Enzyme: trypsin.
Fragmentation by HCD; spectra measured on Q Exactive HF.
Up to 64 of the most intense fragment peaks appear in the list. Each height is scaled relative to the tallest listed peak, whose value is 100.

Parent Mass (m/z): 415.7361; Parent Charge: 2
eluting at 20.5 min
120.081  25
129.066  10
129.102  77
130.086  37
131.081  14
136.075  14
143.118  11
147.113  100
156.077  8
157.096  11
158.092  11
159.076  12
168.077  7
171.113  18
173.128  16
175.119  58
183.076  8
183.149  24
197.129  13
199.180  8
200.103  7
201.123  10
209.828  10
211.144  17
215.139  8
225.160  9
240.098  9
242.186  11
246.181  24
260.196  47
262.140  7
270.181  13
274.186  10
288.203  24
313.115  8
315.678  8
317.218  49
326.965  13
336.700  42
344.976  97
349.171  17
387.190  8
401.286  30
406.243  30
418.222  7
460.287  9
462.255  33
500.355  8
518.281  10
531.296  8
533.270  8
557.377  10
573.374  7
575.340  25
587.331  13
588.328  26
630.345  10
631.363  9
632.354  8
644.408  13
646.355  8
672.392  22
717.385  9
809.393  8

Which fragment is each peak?
147.11 y1; 129.10 y1-H2O; 336.70 y6 2+; 130.09 y1-NH3; 462.26 y4; 575.34 y5; 672.39 y6; 349.17 y3; 131.08 a2; 159.08 b2; 262.14 y2

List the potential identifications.
1. ASPLLSDK, very strong, 99%

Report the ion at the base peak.
Peak m/z 147.113 -> y1: the last residue (K), charge 1+.

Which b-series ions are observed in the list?
b2.